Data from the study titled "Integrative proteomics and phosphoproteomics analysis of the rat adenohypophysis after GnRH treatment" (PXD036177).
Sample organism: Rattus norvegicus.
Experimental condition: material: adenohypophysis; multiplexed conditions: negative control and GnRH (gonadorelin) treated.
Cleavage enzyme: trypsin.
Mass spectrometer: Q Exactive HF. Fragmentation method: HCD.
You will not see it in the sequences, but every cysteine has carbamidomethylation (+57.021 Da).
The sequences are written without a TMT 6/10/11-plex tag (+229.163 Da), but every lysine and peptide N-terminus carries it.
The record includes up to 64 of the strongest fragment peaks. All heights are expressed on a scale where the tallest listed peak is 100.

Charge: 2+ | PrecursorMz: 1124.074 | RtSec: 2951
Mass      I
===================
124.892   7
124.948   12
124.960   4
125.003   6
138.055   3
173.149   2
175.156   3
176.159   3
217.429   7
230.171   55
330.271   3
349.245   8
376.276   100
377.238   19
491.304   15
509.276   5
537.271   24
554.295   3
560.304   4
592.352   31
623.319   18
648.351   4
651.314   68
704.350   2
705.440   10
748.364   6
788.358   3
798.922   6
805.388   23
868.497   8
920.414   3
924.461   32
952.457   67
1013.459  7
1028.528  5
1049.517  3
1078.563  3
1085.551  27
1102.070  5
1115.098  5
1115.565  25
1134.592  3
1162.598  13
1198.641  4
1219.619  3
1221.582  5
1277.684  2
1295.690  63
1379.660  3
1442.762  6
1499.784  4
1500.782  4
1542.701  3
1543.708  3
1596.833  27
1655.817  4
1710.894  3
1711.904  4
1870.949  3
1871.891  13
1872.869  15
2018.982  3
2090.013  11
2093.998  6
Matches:
1. FCNPGFPIGCYITDK (0.99)
Mods: only the fixed ones
Calculated mass: 2246.1270 Da
Protein match: Transmembrane 9 superfamily member 2 (Tm9sf2, Q66HG5)
Position in protein: 173-187
Organism: Rattus norvegicus
Stretches of unproven order: none
Fragment ions:
230.171  cleaved tag
349.245  a1
376.276  y1
377.238  b1
491.304  y2
509.276  a2
537.271  b2
592.352  y3
623.319  a3
648.351  y9++
651.314  b3
704.350  int. PIGCYI
705.440  y4
748.364  b4
788.358  b5-NH3
798.922  y12++
805.388  b5
868.497  y5
924.461  a6
952.457  b6
1028.528  y6
1049.517  b7
1085.551  y7
1115.565  precursor-NH3++
1162.598  b8
1198.641  y8
1219.619  b9
1277.684  y9-H2O
1295.690  y9
1379.660  b10
1442.762  y10
1499.784  y11
1500.782  y11 isotope
1542.701  b11
1543.708  b11 isotope
1596.833  y12
1655.817  b12
1710.894  y13
1711.904  y13 isotope
1871.891  b14